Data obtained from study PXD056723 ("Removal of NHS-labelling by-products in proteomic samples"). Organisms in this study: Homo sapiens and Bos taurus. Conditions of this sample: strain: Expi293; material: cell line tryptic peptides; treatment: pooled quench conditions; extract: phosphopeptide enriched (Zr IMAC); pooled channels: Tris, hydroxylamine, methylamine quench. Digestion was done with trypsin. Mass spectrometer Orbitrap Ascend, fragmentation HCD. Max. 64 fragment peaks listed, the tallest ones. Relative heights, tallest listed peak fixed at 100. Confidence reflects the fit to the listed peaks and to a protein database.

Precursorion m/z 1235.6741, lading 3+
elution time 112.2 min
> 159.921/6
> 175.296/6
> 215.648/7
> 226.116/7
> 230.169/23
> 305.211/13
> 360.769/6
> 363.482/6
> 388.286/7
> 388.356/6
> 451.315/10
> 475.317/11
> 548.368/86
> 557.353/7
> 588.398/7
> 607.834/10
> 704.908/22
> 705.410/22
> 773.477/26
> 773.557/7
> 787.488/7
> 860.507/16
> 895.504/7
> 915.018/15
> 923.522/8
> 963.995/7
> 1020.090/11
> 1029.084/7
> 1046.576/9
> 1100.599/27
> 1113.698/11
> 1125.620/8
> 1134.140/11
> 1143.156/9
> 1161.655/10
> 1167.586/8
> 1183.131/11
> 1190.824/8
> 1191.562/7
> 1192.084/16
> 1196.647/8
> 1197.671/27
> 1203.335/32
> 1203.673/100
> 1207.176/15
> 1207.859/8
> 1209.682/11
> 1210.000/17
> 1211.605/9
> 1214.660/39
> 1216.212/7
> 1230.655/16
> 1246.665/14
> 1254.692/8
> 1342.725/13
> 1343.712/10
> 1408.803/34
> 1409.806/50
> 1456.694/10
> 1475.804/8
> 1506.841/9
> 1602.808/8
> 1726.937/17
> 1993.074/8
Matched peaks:
y2 548.368
b11-H3PO4 iso1 1409.806
y9 1214.660
b11-H3PO4 1408.803
y4 773.477
b11-H3PO4²⁺ iso1 705.410
b11-H3PO4²⁺ 704.908
y5 860.507
y11 1342.725
whole tag 305.211
b2 475.317
b8 1113.698
y1 451.315
y9²⁺ 607.834
b21-H3PO4²⁺ 1161.655
y7 1046.576
y9-H2O 1196.647
b8²⁺ 557.353
b3 588.398
int(PAG) 226.116
b5 787.488
Best candidate: (tmtpro)-GLLAQGLRPES(ph)PPPAGPLLNGAPAGESPQPK(tmtpro) (prob. 90%)
PTMs: a TMTpro tag on the N-terminus, phosphorylation on S11 and a TMTpro tag on K31
Explained intensity: 42%
Protein match: Protein Niban 2 (NIBAN2, Q96TA1)
Residues: 655-685
Neutral mass: 3704.000 Da
Order not fixed by the main ion series: G1-L2, A4-Q5, G6-R8, P9-N20, G21-A22, P23-A24, G25-E26, P28-Q29